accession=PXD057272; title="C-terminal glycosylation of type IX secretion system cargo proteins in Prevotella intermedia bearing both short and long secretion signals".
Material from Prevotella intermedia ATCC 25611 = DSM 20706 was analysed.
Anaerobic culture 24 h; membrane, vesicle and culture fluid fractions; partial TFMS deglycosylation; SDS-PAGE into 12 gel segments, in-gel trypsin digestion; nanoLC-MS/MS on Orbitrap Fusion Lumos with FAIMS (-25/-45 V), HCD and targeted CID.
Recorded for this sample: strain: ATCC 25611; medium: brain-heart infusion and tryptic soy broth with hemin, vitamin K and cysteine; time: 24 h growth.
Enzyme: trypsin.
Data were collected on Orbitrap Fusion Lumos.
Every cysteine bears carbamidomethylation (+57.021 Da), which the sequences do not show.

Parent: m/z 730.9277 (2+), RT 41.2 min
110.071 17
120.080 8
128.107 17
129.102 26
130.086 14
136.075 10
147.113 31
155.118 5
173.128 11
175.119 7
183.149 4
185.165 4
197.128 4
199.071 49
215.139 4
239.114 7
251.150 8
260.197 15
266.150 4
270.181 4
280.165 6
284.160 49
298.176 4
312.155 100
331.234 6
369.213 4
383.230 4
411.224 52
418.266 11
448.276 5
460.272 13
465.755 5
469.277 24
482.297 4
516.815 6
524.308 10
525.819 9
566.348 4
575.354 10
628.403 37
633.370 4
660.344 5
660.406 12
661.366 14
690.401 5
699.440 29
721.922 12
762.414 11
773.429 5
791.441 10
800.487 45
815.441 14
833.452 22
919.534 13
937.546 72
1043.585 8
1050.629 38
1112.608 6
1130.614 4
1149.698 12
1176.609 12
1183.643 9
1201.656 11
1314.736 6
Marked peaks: y1 (147.11), y2 (260.20), y3 (331.23), y4 (418.27), y6 (628.40), y7 (699.44), y8 (800.49), y9 (937.55), y9(2+) (469.28), y10 (1050.63), y10(2+) (525.82), y11 (1149.70), y11(2+) (575.35), y13(2+) (660.41), b2 (199.07), b3 (312.16), b4 (411.22), b5 (524.31), b6 (661.37), b7 (762.41), b8 (833.45), b9(2+) (465.76), b10 (1043.59), b11 (1130.61), b12 (1201.66), b13 (1314.74), y1-H2O (129.10), y1-NH3 (130.09), y9-H2O (919.53), y9-H2O(2+) (460.27), y10-H2O(2+) (516.82), y11-H2O(2+) (566.35), b8-H2O (815.44), b11-H2O (1112.61), b12-H2O (1183.64), a3 (284.16), a4 (383.23), a6 (633.37), precursor-H2O(2+) (721.92), int. HT (239.11), int. IH (251.15), int. GIV (270.18), int. PIS-H2O (280.17), int. PIS (298.18), int. APIS (369.21), int. PISAL (482.30), imm H (110.07)
Sequence: (+26.02)-DGIVIHTAPISALK
Estimated confidence: 0.85
Explained intensity: 88%
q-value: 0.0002
Protein match: Translation initiation factor IF-2 (infB, A0A2D3LIT6)
Location: 907-920
Species: Prevotella intermedia